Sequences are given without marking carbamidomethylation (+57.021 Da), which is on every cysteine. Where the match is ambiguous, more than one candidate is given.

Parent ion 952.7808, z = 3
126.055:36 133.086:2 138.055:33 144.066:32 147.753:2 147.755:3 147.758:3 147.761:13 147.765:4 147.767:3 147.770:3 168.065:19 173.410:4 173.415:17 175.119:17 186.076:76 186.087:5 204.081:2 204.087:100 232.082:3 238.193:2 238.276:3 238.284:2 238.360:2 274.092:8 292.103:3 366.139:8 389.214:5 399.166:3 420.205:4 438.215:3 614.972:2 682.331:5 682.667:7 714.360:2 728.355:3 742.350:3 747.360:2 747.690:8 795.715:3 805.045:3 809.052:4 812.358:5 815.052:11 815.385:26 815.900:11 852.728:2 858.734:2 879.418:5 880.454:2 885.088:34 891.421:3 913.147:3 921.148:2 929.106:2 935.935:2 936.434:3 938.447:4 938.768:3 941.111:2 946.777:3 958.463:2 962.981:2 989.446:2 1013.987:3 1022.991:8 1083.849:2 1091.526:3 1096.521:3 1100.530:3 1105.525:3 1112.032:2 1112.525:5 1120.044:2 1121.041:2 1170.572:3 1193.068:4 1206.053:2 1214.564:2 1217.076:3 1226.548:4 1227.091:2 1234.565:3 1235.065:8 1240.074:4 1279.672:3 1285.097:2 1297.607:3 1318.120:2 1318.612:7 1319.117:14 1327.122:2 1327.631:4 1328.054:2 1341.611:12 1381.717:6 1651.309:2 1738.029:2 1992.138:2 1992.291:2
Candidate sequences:
1. GQVEPWDERET(hexnac)RS(hexnac)PAPPEVDR [less likely]
Assigned peaks:
ion	m/z
y1	175.119
b2	186.087
y3	389.214
b7	812.358
y11^2	815.900
y8	880.454
prec-18^3	946.777
y13^2	958.463
y14-18^2	1013.987
y14^2	1022.991
y9	1170.572
b10	1226.548
b18^2	1234.565
b18^2+i	1235.065
y19-18^2	1327.122
y19-18^2+i	1327.631
b20^2	1341.611

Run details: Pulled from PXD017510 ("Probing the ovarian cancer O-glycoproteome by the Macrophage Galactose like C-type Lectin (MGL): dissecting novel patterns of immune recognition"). Organism: Homo sapiens. Cell lysate or neuraminidase-treated conditioned medium digested with trypsin, C18 cleanup, neuraminidase, VVA lectin weak affinity chromatography enrichment of Tn glycopeptides, StageTip desalting; nanoLC Orbitrap Fusion with top-5 HCD and ETD fragmentation. Sample conditions: strain: OVCAR-3; material: secretome (conditioned culture medium); genotype: COSMC knockout (SimpleCell); medium: RPMI 1640 with 10% fetal calf serum; health: ovarian cancer; extract: VVA lectin weak affinity chromatography Tn-glycopeptide enrichment. The proteins underwent trypsin digestion. Spectra from Orbitrap Fusion, fragmentation method HCD.